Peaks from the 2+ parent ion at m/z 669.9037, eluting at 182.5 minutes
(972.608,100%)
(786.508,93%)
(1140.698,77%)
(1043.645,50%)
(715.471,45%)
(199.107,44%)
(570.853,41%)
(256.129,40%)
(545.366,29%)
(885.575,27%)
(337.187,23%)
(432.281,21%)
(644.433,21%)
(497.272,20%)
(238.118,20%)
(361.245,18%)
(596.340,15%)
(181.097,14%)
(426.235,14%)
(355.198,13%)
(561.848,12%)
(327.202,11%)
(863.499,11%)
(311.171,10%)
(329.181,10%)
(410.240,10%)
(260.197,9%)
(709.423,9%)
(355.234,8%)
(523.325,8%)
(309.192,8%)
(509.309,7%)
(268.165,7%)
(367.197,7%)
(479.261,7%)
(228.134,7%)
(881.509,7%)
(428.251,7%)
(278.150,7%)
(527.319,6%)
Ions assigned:
181.097,b2-18
199.107,b2
238.118,internal PAS-18
256.129,internal PAS
260.197,y2
268.165,a3
278.150,b3-18
329.181,internal ASVA
355.198,internal PASV
355.234,internal AAVL
361.245,y3
367.197,b4
426.235,internal PASVA
432.281,y4
497.272,internal PASVAA
545.366,y5
561.848,y12-18(2+)
570.853,y12(2+)
644.433,y6
715.471,y7
786.508,y8
885.575,y9
972.608,y10
1043.645,y11
1140.698,y12
Peptide matches:
- PTPASVAAVLATLK 0.98
Modified residues: none | Source protein: 8-amino-7-oxononanoate synthase (bioF-1, Q8KB43) | Residues: 292-305 | Neutral mass: 1337.793 Da | Cleavage: one end was not made by the enzyme | Order not shown by the fragments: P1-T2, L13-K14

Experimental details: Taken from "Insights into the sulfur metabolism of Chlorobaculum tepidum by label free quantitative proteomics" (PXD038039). The sample was sourced from Chlorobaculum tepidum TLS. The sample: material: whole cell lysate; time: 20 hours post incubation. Digestion protease: trypsin. Dissociation method: HCD.